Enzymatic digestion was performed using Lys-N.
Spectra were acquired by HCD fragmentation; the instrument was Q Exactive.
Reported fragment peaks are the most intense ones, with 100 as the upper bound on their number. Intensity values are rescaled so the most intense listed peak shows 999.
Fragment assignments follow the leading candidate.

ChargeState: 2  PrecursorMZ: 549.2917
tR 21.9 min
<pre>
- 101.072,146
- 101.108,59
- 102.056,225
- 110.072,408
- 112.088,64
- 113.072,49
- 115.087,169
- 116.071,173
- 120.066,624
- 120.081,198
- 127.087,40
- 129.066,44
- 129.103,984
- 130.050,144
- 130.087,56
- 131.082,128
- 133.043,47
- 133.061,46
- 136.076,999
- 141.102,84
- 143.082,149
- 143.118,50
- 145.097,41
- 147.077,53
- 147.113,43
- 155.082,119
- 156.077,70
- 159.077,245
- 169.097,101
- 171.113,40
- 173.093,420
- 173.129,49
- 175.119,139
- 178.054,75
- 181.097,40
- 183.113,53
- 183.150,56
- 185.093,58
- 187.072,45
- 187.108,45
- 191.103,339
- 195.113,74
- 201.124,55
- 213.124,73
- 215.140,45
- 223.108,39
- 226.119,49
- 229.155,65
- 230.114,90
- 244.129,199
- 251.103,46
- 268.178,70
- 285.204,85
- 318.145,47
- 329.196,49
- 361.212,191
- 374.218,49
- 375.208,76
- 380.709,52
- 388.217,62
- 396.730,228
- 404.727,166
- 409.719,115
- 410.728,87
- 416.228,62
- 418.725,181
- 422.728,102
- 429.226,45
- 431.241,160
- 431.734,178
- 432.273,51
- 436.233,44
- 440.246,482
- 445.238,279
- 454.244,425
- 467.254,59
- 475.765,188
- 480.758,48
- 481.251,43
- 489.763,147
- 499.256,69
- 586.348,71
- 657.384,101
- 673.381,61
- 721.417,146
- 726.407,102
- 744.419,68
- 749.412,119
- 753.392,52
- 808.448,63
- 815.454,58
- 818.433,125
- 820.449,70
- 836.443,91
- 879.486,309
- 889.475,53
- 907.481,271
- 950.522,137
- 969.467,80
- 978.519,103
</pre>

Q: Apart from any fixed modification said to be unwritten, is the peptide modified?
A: None to report.

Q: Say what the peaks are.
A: [(120.066, "y1"), (191.103, "y2"), (285.204, "b2"), (432.273, "b3"), (586.348, "b5"), (749.412, "b6"), (375.208, "b6++"), (836.443, "b7"), (418.725, "b7++"), (907.481, "b8"), (454.244, "b8++"), (978.519, "b9"), (489.763, "b9++"), (102.056, "y1-H2O"), (173.093, "y2-H2O"), (244.129, "y3-H2O"), (268.178, "b2-NH3"), (818.433, "b7-H2O"), (409.719, "b7-H2O++"), (889.475, "b8-H2O"), (445.238, "b8-H2O++"), (480.758, "b9-H2O++"), (481.251, "b9-NH3++"), (101.108, "a1"), (721.417, "a6"), (808.448, "a7"), (879.486, "a8"), (950.522, "a9"), (115.087, "int. AA-CO"), (127.087, "int. PG-CO"), (131.082, "int. SA-CO"), (143.082, "int. AA"), (155.082, "int. PG"), (159.077, "int. SA"), (223.108, "int. YS-CO"), (230.114, "int. SAA"), (251.103, "int. YS"), (318.145, "int. PGY"), (112.088, "imm. R-NH3"), (120.081, "imm. F"), (136.076, "imm. Y")]

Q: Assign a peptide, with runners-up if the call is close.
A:
1. KRFPGYSAAT (confidence 0.99)

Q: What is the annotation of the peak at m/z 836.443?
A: m/z 836.443 corresponds to b7, i.e. the first 7 residues (KRFPGYS), charge 1+.

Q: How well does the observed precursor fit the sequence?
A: Calc. m/z 549.2905, error +2.1 ppm.